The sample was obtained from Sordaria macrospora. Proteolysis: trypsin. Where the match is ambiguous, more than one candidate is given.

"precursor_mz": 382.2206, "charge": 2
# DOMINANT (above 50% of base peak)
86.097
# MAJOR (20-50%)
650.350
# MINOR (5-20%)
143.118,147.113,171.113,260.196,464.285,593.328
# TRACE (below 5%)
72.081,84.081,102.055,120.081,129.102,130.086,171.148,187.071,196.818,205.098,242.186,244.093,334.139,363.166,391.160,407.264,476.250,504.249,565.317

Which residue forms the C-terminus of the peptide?
That is lysine (K).

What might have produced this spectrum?
LGEGFLK - near certain

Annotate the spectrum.
- K-NH3 immonium, 84.081
- L/I immonium, 86.097
- E immonium, 102.055
- F immonium, 120.081
- y1-H2O, 129.102
- y1-NH3, 130.086
- a2, 143.118
- y1, 147.113
- b2, 171.113
- GE internal, 187.071
- GF internal, 205.098
- y2-H2O, 242.186
- GEG internal, 244.093
- y2, 260.196
- EGF internal, 334.139
- GEGF internal, 391.160
- y3, 407.264
- y4, 464.285
- a5, 476.250
- b5, 504.249
- y5, 593.328
- y6, 650.350

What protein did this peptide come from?
Transcriptional regulator (SMACR_06033, A0A8S8ZFV7), residues 45 to 51.

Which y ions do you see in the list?
y1, y2, y3, y4, y5 and y6.

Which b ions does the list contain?
b2 and b5.